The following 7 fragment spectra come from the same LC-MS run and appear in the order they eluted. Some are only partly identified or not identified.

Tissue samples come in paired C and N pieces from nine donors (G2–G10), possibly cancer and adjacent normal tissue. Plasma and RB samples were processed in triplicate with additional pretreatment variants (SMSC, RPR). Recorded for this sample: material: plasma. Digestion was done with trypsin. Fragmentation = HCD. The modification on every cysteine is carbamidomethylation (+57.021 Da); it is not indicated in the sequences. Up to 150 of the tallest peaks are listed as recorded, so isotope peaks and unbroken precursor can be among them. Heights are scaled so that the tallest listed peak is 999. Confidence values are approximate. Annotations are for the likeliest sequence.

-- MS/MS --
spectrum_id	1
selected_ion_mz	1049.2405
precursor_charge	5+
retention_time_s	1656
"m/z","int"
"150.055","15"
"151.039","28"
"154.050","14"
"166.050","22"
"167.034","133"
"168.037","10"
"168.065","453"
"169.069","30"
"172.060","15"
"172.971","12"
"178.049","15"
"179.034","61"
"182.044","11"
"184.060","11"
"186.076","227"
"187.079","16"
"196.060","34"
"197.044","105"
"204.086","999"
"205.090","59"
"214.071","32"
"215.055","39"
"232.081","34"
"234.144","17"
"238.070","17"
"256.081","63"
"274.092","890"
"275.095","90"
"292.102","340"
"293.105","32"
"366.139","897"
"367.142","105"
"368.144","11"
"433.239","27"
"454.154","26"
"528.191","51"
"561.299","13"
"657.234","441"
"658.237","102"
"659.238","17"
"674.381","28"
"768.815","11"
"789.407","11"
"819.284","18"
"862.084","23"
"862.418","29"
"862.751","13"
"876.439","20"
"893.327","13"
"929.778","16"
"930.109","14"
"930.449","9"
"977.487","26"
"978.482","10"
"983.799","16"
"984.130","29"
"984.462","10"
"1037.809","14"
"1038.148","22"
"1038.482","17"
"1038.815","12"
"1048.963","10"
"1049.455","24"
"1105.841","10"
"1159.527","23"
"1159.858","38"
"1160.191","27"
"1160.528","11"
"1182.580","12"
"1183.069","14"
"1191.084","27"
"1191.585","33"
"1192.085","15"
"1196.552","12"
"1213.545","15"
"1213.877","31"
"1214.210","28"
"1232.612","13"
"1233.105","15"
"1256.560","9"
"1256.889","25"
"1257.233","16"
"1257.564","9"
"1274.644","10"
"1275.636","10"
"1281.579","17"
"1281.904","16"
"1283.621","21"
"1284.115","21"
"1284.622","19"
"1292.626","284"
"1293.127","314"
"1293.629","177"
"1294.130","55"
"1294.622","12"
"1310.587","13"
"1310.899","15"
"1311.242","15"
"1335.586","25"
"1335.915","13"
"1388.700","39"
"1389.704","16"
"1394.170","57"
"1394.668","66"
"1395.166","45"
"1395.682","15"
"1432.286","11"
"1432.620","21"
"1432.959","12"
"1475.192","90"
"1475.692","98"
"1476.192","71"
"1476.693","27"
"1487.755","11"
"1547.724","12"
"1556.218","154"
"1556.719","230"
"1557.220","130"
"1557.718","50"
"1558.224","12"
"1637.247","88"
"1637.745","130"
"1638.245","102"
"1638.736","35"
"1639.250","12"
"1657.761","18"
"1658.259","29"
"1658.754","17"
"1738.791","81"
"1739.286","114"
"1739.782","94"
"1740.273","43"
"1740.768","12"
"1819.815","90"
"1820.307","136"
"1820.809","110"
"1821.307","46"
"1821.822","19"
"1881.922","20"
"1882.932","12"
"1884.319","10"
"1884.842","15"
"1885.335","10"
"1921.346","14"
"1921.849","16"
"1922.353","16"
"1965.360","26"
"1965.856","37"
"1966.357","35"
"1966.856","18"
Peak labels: 234.144 (y2); 433.239 (y4); 561.299 (y5); 674.381 (y6); 789.407 (y7); 876.439 (y8); 977.487 (y9); 1274.644 (y12); 1388.700 (y14); 1487.755 (y15); 1881.922 (y18); 168.065 (ox HexNAc-2H2O); 186.076 (ox HexNAc-H2O); 204.086 (ox HexNAc); 274.092 (ox NeuAc-H2O); 292.102 (ox NeuAc); 366.139 (ox HexHexNAc); 528.191 (ox Hex2HexNAc); 657.234 (ox HexHexNAcNeuAc); 862.084 (Y1 3+); 929.778 (Y2 3+); 983.799 (Y3 3+); 1037.809 (Y4 3+); 1191.084 (Y0 2+); 1292.626 (Y1 2+); 1394.170 (Y2 2+); 1475.192 (Y3 2+); 1556.218 (Y4 2+); 1637.247 (Y5 2+); 169.069 (ox HexNAc-2H2O M+1); 187.079 (ox HexNAc-H2O M+1); 205.090 (ox HexNAc M+1); 275.095 (ox NeuAc-H2O M+1); 293.105 (ox NeuAc M+1); 367.142 (ox HexHexNAc M+1); 368.144 (ox HexHexNAc M+2); 658.237 (ox HexHexNAcNeuAc M+1); 659.238 (ox HexHexNAcNeuAc M+2); 862.418 (Y1 3+ M+1); 862.751 (Y1 3+ M+2); 930.109 (Y2 3+ M+1); 930.449 (Y2 3+ M+2); 978.482 (y9 M+1); 984.130 (Y3 3+ M+1); 984.462 (Y3 3+ M+2); 1038.148 (Y4 3+ M+1); 1038.482 (Y4 3+ M+2); 1038.815 (Y4 3+ M+3); 1191.585 (Y0 2+ M+1); 1192.085 (Y0 2+ M+2); 1275.636 (y12 M+1); 1293.127 (Y1 2+ M+1); 1293.629 (Y1 2+ M+2); 1294.130 (Y1 2+ M+3); 1389.704 (y14 M+1); 1394.668 (Y2 2+ M+1); 1395.166 (Y2 2+ M+2); 1475.692 (Y3 2+ M+1); 1476.192 (Y3 2+ M+2); 1476.693 (Y3 2+ M+3); 1556.719 (Y4 2+ M+1); 1557.220 (Y4 2+ M+2); 1557.718 (Y4 2+ M+3); 1637.745 (Y5 2+ M+1); 1638.245 (Y5 2+ M+2); 1638.736 (Y5 2+ M+3); 1882.932 (y18 M+1)
Shortlist:
1. NN[+2861.0001]ATVHEQVGGPSLTSDLQAQSK - 0.90
Calculated monoisotopic mass: 5241.1619 Da; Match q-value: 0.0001

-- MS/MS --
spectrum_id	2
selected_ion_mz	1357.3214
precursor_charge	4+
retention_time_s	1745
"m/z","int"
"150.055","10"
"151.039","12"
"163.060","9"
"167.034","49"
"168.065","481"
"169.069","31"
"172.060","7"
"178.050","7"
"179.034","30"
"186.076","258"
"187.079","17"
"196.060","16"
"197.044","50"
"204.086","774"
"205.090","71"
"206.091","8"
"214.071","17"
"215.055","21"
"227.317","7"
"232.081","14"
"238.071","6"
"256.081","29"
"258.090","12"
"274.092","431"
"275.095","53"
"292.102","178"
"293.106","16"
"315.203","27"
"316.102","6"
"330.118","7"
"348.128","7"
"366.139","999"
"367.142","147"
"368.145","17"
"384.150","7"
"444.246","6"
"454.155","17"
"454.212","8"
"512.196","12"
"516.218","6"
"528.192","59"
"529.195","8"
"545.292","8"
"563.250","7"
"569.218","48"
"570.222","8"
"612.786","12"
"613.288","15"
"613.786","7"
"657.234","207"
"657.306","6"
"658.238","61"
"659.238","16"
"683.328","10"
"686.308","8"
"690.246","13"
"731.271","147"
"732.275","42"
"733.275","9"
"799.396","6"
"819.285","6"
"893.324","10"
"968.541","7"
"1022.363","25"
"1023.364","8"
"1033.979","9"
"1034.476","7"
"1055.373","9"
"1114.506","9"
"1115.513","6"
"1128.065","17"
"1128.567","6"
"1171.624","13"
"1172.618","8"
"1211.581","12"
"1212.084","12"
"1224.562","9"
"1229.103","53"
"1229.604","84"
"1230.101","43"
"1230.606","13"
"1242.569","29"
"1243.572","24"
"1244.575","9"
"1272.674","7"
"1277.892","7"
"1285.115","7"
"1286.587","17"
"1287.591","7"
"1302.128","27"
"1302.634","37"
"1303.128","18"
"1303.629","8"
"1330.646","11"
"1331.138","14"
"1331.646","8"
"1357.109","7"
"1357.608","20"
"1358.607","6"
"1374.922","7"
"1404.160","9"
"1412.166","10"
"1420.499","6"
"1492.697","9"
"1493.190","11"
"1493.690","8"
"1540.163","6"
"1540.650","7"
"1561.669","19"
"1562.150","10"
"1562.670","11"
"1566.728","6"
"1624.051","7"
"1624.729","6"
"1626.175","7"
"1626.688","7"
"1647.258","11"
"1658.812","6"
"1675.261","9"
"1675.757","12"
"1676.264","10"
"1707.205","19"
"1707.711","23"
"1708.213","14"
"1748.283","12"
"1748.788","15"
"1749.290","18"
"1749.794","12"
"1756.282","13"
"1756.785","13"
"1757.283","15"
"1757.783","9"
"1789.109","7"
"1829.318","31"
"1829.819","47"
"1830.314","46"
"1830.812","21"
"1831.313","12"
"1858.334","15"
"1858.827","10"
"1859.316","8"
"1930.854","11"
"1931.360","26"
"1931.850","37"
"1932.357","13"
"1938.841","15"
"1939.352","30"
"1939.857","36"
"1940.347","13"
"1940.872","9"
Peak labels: none
Shortlist: unassigned

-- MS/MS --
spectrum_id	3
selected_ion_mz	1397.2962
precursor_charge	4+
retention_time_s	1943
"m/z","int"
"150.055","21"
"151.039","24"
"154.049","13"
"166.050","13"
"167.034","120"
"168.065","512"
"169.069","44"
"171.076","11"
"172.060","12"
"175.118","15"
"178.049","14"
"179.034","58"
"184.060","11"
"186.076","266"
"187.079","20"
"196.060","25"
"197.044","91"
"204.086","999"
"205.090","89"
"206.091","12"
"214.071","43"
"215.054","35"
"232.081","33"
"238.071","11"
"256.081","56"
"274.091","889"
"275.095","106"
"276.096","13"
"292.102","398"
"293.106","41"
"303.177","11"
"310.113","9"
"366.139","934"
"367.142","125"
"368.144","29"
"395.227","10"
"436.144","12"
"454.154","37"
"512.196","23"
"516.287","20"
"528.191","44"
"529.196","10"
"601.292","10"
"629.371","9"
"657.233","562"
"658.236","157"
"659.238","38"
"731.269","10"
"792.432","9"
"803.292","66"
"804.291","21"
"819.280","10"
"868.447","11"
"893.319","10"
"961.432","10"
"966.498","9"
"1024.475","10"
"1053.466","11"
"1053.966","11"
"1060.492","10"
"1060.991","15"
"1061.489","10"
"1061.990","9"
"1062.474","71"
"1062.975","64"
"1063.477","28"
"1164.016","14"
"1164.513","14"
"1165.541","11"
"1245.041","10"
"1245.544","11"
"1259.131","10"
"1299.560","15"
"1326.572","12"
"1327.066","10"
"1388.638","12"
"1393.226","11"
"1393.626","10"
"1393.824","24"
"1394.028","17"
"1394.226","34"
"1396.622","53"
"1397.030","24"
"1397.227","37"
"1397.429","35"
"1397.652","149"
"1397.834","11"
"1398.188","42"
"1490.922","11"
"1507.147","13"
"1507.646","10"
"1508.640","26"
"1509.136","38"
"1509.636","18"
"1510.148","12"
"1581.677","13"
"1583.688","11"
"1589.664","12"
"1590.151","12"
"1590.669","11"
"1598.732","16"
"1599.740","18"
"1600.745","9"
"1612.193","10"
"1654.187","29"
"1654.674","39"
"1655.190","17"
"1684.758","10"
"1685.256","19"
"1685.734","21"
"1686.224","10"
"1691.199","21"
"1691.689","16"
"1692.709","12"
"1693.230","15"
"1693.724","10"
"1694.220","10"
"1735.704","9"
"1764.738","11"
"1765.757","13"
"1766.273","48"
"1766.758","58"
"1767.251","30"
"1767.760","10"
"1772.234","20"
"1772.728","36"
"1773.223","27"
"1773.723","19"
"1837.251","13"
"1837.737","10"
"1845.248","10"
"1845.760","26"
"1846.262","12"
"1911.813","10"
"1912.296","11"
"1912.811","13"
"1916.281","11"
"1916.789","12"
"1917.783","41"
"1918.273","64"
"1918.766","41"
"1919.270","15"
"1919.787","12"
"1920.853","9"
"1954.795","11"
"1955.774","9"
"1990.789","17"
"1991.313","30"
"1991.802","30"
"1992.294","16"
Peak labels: none
Shortlist: not identified

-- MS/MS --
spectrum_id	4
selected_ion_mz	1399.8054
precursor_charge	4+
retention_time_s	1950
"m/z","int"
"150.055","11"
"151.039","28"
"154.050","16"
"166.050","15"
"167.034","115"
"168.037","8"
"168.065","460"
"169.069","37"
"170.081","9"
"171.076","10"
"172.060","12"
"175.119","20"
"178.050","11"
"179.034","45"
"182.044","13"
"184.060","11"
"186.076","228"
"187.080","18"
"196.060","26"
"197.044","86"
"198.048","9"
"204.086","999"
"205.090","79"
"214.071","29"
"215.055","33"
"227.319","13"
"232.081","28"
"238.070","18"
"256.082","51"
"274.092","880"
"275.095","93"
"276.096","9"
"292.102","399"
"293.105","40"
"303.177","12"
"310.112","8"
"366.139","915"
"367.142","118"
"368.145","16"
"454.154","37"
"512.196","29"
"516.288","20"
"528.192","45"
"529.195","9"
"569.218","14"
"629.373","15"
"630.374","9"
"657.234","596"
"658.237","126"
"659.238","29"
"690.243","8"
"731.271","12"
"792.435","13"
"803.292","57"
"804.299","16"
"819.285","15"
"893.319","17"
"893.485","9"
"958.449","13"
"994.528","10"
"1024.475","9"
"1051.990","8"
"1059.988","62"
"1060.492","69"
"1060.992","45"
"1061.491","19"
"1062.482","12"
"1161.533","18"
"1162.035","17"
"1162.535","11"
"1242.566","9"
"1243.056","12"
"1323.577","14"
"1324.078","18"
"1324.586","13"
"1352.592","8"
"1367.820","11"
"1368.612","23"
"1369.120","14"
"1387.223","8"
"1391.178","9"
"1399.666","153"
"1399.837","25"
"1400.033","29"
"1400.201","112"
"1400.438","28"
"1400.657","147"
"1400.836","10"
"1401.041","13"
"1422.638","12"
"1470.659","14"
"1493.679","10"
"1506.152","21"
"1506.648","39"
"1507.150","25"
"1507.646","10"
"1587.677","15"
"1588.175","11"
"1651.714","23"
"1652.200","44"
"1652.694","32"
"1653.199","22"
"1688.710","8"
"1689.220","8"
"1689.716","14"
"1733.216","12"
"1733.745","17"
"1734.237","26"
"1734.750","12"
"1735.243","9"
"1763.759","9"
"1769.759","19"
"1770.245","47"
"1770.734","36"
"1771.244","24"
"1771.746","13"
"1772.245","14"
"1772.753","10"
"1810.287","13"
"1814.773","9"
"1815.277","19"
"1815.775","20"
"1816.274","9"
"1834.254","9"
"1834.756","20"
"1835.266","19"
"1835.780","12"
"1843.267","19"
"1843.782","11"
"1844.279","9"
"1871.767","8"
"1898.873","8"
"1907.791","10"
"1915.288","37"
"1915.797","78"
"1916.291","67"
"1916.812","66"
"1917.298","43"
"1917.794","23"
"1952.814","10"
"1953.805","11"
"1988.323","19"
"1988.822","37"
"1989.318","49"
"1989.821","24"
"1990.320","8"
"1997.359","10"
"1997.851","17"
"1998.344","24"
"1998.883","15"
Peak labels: 175.119 (y1); 303.177 (y2); 516.288 (y4); 629.373 (y5); 792.435 (y6); 168.065 (ox HexNAc-2H2O); 186.076 (ox HexNAc-H2O); 204.086 (ox HexNAc); 274.092 (ox NeuAc-H2O); 292.102 (ox NeuAc); 366.139 (ox HexHexNAc); 512.196 (ox HexHexNAcFuc); 528.192 (ox Hex2HexNAc); 657.234 (ox HexHexNAcNeuAc); 958.449 (Y0 2+); 1059.988 (Y1 2+); 1161.533 (Y2 2+); 1323.577 (Y4 2+); 169.069 (ox HexNAc-2H2O M+1); 187.080 (ox HexNAc-H2O M+1); 205.090 (ox HexNAc M+1); 275.095 (ox NeuAc-H2O M+1); 276.096 (ox NeuAc-H2O M+2); 293.105 (ox NeuAc M+1); 367.142 (ox HexHexNAc M+1); 368.145 (ox HexHexNAc M+2); 529.195 (ox Hex2HexNAc M+1); 630.374 (y5 M+1); 658.237 (ox HexHexNAcNeuAc M+1); 659.238 (ox HexHexNAcNeuAc M+2); 1060.492 (Y1 2+ M+1); 1060.992 (Y1 2+ M+2); 1061.491 (Y1 2+ M+3); 1162.035 (Y2 2+ M+1); 1162.535 (Y2 2+ M+2); 1324.078 (Y4 2+ M+1); 1324.586 (Y4 2+ M+2)
Shortlist:
1. QDQCIYNTTYLNVQR with an N-glycan of about 3680 Da, composition not settled - 0.90

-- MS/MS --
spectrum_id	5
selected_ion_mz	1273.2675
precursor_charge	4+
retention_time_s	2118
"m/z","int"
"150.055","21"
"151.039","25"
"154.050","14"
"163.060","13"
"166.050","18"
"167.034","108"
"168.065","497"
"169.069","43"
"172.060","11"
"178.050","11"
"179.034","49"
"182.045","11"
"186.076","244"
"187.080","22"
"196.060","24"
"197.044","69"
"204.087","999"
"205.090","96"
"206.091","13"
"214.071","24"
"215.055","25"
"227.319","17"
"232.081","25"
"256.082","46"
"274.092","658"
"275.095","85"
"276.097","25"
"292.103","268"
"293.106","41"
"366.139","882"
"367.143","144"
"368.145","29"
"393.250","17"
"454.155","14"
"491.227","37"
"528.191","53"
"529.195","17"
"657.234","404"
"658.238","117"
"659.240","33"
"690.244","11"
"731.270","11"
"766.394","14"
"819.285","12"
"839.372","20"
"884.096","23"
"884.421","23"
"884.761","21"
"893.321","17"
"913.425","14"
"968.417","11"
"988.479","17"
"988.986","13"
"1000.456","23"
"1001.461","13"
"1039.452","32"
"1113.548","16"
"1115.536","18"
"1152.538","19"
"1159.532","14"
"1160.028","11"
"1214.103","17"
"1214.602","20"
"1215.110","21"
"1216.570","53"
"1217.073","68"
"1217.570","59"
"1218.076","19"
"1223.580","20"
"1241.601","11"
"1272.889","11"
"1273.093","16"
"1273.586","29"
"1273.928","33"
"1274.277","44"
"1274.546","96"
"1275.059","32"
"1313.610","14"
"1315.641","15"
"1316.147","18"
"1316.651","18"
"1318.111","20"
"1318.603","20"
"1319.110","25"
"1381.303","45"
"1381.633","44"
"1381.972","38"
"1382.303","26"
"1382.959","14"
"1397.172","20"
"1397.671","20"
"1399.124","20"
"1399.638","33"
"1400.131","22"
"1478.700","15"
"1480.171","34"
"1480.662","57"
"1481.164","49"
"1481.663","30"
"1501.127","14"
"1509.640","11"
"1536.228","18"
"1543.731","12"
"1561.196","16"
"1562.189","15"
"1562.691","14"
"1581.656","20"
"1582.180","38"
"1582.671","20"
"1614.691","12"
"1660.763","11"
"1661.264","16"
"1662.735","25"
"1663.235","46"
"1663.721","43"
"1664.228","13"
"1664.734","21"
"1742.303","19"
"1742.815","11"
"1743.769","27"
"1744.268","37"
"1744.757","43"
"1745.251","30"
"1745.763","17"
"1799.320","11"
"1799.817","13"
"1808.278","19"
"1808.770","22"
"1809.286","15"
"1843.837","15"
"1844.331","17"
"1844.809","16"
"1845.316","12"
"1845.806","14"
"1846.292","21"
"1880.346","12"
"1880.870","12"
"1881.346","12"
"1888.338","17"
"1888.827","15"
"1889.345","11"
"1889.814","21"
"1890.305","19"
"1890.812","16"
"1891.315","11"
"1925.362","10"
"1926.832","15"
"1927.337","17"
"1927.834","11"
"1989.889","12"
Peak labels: 393.250 (y3); 766.394 (y7); 913.425 (y8); 1000.456 (y9); 1113.548 (y10); 1241.601 (y11); 1223.580 (y11-H2O); 168.065 (ox HexNAc-2H2O); 186.076 (ox HexNAc-H2O); 204.087 (ox HexNAc); 274.092 (ox NeuAc-H2O); 292.103 (ox NeuAc); 366.139 (ox HexHexNAc); 528.191 (ox Hex2HexNAc); 657.234 (ox HexHexNAcNeuAc); 1216.570 (Y1 2+); 1318.111 (Y2 2+); 1399.124 (Y3 2+); 1480.171 (Y4 2+); 1561.196 (Y5 2+); 169.069 (ox HexNAc-2H2O M+1); 187.080 (ox HexNAc-H2O M+1); 205.090 (ox HexNAc M+1); 206.091 (ox HexNAc M+2); 275.095 (ox NeuAc-H2O M+1); 276.097 (ox NeuAc-H2O M+2); 293.106 (ox NeuAc M+1); 367.143 (ox HexHexNAc M+1); 368.145 (ox HexHexNAc M+2); 529.195 (ox Hex2HexNAc M+1); 658.238 (ox HexHexNAcNeuAc M+1); 659.240 (ox HexHexNAcNeuAc M+2); 1001.461 (y9 M+1); 1217.073 (Y1 2+ M+1); 1217.570 (Y1 2+ M+2); 1218.076 (Y1 2+ M+3); 1318.603 (Y2 2+ M+1); 1319.110 (Y2 2+ M+2); 1399.638 (Y3 2+ M+1); 1400.131 (Y3 2+ M+2); 1480.662 (Y4 2+ M+1); 1481.164 (Y4 2+ M+2); 1481.663 (Y4 2+ M+3)
Shortlist:
1. TLN[+2861.0001]QSSDELQLSM[+15.9949]GNAMFVK - 0.90
Calculated monoisotopic mass: 5089.0454 Da; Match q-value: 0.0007

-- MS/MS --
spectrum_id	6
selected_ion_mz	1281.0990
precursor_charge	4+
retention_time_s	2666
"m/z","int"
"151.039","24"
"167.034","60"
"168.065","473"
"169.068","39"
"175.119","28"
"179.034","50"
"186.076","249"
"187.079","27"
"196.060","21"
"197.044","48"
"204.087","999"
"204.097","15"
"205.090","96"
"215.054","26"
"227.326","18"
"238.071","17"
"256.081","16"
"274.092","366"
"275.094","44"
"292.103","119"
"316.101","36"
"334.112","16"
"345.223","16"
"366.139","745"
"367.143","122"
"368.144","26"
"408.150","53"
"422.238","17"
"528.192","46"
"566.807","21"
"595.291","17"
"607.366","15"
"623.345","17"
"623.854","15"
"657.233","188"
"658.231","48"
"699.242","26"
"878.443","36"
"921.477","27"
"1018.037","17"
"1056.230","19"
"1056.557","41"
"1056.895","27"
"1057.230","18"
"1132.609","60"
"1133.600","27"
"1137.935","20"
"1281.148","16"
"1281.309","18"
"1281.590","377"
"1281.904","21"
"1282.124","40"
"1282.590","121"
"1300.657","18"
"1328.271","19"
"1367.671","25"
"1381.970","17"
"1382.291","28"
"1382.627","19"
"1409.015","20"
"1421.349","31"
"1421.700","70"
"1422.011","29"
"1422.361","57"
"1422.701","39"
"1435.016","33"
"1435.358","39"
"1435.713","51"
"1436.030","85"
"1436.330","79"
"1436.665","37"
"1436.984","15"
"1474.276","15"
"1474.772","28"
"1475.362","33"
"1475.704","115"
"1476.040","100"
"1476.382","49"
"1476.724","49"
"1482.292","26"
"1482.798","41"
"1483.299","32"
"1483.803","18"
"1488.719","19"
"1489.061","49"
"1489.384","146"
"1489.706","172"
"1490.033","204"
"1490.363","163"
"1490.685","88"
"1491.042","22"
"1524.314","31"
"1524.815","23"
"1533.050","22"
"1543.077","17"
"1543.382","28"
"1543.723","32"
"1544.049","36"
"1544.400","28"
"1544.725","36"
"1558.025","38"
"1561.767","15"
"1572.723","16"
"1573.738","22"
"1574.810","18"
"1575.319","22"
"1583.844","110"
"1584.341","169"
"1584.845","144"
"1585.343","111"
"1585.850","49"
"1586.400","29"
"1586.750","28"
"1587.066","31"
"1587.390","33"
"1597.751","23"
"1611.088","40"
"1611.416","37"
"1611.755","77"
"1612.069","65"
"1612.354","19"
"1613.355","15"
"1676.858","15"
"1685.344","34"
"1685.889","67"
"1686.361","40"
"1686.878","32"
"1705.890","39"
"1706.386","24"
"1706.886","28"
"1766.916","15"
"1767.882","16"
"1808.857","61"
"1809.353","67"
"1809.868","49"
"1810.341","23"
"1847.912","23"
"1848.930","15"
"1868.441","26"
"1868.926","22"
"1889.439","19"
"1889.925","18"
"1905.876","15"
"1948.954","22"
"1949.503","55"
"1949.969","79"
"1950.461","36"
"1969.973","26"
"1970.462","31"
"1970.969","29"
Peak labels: 175.119 (y1); 345.223 (y3); 921.477 (y8); 1435.713 (y13); 607.366 (b5); 1132.609 (b10); 566.807 (b10 2+); 623.345 (b11 2+); 1475.704 (y14-NH3); 168.065 (ox HexNAc-2H2O); 186.076 (ox HexNAc-H2O); 204.087 (ox HexNAc); 274.092 (ox NeuAc-H2O); 292.103 (ox NeuAc); 366.139 (ox HexHexNAc); 528.192 (ox Hex2HexNAc); 657.233 (ox HexHexNAcNeuAc); 1056.230 (Y1 3+); 1482.292 (Y0 2+); 1583.844 (Y1 2+); 169.068 (ox HexNAc-2H2O M+1); 187.079 (ox HexNAc-H2O M+1); 205.090 (ox HexNAc M+1); 275.094 (ox NeuAc-H2O M+1); 367.143 (ox HexHexNAc M+1); 368.144 (ox HexHexNAc M+2); 658.231 (ox HexHexNAcNeuAc M+1); 1056.557 (Y1 3+ M+1); 1056.895 (Y1 3+ M+2); 1057.230 (Y1 3+ M+3); 1482.798 (Y0 2+ M+1); 1483.299 (Y0 2+ M+2); 1483.803 (Y0 2+ M+3); 1584.341 (Y1 2+ M+1); 1584.845 (Y1 2+ M+2); 1585.343 (Y1 2+ M+3)
Shortlist:
1. LSLHRPALEDLLLGSEAN[+2157.7830]LTCTLTGLR - 0.90
Calculated monoisotopic mass: 5120.3739 Da; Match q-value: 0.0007

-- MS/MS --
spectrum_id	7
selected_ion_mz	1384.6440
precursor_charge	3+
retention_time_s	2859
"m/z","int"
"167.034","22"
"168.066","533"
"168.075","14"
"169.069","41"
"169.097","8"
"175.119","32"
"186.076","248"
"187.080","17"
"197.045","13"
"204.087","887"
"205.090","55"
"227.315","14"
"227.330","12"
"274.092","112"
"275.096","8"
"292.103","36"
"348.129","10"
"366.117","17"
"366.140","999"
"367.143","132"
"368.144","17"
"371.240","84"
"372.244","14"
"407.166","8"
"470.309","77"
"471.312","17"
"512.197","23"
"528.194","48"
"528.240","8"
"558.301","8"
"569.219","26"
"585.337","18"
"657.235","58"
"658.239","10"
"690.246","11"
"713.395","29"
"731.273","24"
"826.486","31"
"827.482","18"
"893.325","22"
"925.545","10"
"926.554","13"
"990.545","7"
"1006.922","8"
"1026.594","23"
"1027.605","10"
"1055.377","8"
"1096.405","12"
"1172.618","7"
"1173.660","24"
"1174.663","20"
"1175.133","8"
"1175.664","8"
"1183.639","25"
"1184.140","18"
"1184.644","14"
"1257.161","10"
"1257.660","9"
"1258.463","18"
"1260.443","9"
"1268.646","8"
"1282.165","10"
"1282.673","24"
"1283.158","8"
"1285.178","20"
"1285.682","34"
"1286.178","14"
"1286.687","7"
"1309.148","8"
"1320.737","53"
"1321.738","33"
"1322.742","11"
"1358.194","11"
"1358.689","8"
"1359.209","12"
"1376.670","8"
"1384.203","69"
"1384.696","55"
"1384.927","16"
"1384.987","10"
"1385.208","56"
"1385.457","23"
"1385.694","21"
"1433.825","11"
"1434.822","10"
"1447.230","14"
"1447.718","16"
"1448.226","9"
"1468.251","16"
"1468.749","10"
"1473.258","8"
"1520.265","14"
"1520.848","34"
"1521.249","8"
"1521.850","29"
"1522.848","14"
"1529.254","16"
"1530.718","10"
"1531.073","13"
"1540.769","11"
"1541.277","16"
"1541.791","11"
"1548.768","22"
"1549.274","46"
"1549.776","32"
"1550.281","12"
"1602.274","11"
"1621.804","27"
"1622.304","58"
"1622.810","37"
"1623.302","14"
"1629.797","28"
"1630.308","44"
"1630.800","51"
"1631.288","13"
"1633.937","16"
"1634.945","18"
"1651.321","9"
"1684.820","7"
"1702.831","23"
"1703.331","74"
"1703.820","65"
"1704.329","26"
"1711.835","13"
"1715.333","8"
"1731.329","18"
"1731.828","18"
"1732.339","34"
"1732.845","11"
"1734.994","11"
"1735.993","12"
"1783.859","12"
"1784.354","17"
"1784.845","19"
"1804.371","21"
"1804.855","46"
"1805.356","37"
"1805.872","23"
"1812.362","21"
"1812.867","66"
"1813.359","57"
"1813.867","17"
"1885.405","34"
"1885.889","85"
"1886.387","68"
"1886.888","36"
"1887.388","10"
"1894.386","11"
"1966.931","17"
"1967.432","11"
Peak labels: 175.119 (y1); 371.240 (y3); 470.309 (y4); 585.337 (y5); 713.395 (y6); 826.486 (y7); 925.545 (y8); 1026.594 (y9); 1173.660 (y10); 1320.737 (y11); 1433.825 (y12); 1520.848 (y13); 1633.937 (y14); 1734.994 (y15); 168.066 (ox HexNAc-2H2O); 186.076 (ox HexNAc-H2O); 204.087 (ox HexNAc); 366.140 (ox HexHexNAc); 528.194 (ox Hex2HexNAc); 1183.639 (Y1 2+); 1285.178 (Y2 2+); 1447.230 (Y4 2+); 169.069 (ox HexNAc-2H2O M+1); 187.080 (ox HexNAc-H2O M+1); 205.090 (ox HexNAc M+1); 367.143 (ox HexHexNAc M+1); 368.144 (ox HexHexNAc M+2); 372.244 (y3 M+1); 471.312 (y4 M+1); 1027.605 (y9 M+1); 1174.663 (y10 M+1); 1175.664 (y10 M+2); 1184.140 (Y1 2+ M+1); 1184.644 (Y1 2+ M+2); 1285.682 (Y2 2+ M+1); 1286.178 (Y2 2+ M+2); 1286.687 (Y2 2+ M+3); 1321.738 (y11 M+1); 1322.742 (y11 M+2); 1434.822 (y12 M+1); 1521.850 (y13 M+1); 1522.848 (y13 M+2); 1634.945 (y14 M+1); 1735.993 (y15 M+1)
Shortlist:
1. VSNQTLSLFFTVLQDVPVR with an N-glycan of about 1988 Da, composition not settled, taking the precursor as the M+1 isotope peak - 0.90